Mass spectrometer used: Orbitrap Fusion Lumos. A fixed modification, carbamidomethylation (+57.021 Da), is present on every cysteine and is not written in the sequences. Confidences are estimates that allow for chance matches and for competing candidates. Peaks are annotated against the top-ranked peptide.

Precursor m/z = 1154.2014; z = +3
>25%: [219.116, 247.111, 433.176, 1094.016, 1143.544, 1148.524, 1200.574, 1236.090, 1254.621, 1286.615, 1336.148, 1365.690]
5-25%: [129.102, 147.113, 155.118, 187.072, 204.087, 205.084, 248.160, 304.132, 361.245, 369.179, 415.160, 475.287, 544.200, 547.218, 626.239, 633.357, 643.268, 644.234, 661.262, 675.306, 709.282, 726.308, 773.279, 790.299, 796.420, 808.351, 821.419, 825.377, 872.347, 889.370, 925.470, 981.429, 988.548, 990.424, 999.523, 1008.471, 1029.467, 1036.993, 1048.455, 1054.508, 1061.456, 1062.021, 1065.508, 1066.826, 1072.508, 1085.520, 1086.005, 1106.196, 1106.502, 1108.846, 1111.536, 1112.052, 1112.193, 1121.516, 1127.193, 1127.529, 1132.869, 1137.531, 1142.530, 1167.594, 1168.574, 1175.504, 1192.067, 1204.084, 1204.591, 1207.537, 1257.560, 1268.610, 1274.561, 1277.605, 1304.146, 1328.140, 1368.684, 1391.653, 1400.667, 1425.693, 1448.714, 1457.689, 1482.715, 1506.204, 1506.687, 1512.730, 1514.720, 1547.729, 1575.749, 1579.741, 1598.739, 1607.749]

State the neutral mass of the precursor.
3459.582 Da, where the mass equals 3 times (m/z − 1.00728).

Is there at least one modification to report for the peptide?
Yes, as follows: oxidation on M1 and oxidation on M21.

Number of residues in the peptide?
Residue count: 33.

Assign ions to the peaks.
129.10 -> y1-H2O+ | 147.11 -> y1+ | 187.07 -> internal GE | 219.12 -> a2+ | 247.11 -> b2+ | 248.16 -> y2+ | 304.13 -> b3+ | 361.25 -> y3+ | 369.18 -> b4-CH4SO+ | 415.16 -> b4-H2O+ | 433.18 -> b4+ | 475.29 -> y4+ | 547.22 -> b5+ | 633.36 -> y6+ | 644.23 -> b6-NH3+ | 661.26 -> b6+ | 726.31 -> b7-CH4SO+ | 773.28 -> b7-NH3+ | 790.30 -> b7+ | 796.42 -> y7+ | 825.38 -> b8-CH4SO+ | 872.35 -> b8-NH3+ | 889.37 -> b8+ | 925.47 -> y8+ | 990.42 -> b9+ | 1036.99 -> y19++ | 1048.46 -> b21++ | 1054.51 -> y9+ | 1061.46 -> b10+ | 1062.02 -> y21-CH4SO++ | 1065.51 -> y20++ | 1094.02 -> y21++ | 1111.54 -> y22-CH4SO++ | 1112.05 -> y22-CH4SO++ M+1 | 1132.87 -> precursor-CH4SO+++ | 1143.54 -> y22++ | 1148.52 -> precursor-NH3+++ | 1167.59 -> y10+ | 1168.57 -> y23-CH4SO++ | 1175.50 -> b11+ | 1192.07 -> y23-NH3++ | 1200.57 -> y23++ | 1204.08 -> y24-CH4SO++ | 1204.59 -> y24-CH4SO++ M+1 | 1236.09 -> y24++ | 1254.62 -> y25-CH4SO++ | 1274.56 -> b12+ | 1277.61 -> y25-H2O++ | 1286.62 -> y25++ | 1304.15 -> y26-CH4SO++ | 1336.15 -> y26++ | 1365.69 -> y12+ | 1368.68 -> y27-CH4SO++ | 1391.65 -> y27-H2O++ | 1400.67 -> y27++ | 1425.69 -> y28-CH4SO++ | 1448.71 -> y13-CH4SO+ | 1457.69 -> y28++ | 1482.72 -> y29-CH4SO++ | 1506.20 -> y29-NH3++ | 1506.69 -> y29-NH3++ M+1 | 1512.73 -> y13+ | 1514.72 -> y29++ | 1575.75 -> y31-CH4SO++ | 1607.75 -> y31++

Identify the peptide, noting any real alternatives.
M[+15.9949]VGENNEVTANVGGGSSSNKM[+15.9949]PTLEEYGTNLTK
Chance of being right: 99%

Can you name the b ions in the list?
b2, b3, b4, b5, b6, b7, b8, b9, b10, b11, b12 and b21.